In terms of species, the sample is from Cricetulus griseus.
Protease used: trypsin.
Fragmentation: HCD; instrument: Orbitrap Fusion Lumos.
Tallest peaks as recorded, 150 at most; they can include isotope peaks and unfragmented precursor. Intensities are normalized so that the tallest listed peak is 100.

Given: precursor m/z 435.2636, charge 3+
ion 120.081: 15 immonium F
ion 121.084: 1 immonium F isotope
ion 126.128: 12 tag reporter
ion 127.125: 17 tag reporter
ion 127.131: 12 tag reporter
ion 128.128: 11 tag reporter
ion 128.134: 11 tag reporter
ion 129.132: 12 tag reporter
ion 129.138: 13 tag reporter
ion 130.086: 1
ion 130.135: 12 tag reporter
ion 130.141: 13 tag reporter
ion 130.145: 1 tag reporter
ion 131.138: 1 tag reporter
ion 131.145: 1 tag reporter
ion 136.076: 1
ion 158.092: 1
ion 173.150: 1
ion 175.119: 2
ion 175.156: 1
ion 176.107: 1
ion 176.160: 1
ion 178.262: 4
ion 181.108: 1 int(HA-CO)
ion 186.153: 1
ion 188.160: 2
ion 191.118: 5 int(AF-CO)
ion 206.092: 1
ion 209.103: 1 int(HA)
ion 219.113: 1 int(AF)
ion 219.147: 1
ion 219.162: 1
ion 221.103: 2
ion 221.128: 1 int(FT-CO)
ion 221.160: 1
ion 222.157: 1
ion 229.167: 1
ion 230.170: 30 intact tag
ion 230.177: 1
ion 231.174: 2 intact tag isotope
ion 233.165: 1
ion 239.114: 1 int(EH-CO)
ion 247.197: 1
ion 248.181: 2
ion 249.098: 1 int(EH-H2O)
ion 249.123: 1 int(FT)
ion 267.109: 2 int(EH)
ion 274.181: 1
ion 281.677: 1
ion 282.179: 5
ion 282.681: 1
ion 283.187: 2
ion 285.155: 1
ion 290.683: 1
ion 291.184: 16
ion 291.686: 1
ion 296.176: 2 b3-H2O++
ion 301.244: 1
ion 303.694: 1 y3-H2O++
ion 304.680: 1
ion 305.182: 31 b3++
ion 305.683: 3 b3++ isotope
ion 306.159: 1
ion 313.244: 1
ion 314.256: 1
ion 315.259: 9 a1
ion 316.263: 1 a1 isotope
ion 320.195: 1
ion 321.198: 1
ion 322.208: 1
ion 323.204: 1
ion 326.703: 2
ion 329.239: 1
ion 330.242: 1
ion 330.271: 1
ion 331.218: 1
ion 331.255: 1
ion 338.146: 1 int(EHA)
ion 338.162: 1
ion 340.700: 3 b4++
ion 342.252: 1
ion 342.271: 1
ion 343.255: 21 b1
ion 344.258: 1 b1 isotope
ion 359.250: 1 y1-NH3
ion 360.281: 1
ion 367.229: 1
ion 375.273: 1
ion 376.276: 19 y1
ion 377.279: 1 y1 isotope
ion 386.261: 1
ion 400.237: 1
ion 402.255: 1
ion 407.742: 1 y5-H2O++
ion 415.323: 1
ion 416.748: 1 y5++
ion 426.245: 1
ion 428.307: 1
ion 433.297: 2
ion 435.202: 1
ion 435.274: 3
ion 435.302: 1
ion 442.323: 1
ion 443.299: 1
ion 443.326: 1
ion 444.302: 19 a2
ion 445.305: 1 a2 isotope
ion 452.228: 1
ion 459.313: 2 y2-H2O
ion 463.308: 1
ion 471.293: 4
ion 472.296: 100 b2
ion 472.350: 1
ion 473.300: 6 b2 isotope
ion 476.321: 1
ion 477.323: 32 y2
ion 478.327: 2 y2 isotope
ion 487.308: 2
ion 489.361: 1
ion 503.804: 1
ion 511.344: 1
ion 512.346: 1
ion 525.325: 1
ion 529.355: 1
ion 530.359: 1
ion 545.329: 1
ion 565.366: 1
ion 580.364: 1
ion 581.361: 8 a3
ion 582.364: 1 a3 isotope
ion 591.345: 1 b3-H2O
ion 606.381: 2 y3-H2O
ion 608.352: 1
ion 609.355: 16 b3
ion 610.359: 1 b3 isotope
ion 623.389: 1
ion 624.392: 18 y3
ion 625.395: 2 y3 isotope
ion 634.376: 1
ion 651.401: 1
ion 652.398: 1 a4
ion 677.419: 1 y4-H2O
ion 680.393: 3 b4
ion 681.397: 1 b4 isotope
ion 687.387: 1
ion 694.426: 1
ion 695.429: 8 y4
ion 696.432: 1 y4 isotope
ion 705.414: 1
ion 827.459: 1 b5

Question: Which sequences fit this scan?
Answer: [TMT6plex]-LEHAFTK[TMT6plex]
P(correct): 99%

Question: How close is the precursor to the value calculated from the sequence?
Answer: The expected m/z is 435.2640, making the error -0.9 ppm.

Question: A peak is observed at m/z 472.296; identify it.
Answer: The peak at m/z 472.296 comes from b2, that is, the first 2 residues (LE), charge 1+.

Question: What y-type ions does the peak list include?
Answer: y1, y2, y3, y4 and y5.

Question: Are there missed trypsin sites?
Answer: Zero missed sites.